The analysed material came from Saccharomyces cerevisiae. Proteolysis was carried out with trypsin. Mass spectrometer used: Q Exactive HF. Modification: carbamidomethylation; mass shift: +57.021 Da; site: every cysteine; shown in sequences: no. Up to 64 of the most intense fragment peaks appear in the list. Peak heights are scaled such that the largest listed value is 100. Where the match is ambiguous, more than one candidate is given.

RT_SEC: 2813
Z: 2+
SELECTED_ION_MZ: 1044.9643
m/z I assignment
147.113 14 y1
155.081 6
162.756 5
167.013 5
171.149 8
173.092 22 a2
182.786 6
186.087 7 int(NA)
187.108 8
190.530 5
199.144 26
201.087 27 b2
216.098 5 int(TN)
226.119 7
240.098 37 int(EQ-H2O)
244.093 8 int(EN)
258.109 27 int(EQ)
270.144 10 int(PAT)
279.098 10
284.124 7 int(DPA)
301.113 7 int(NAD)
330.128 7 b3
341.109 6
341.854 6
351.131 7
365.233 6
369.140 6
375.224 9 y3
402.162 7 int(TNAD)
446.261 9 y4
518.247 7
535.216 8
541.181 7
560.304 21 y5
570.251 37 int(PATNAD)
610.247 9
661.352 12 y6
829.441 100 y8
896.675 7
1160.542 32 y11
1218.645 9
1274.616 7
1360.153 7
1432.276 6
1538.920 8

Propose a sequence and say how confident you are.
AEEQENDISEDPATNADIK
Confidence: very strong, 99%

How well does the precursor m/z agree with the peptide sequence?
The theoretical value, m/z 1044.9638, yields a relative error of +0.5 ppm.

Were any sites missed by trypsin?
No, none.

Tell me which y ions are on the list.
y1, y3, y4, y5, y6, y8 and y11.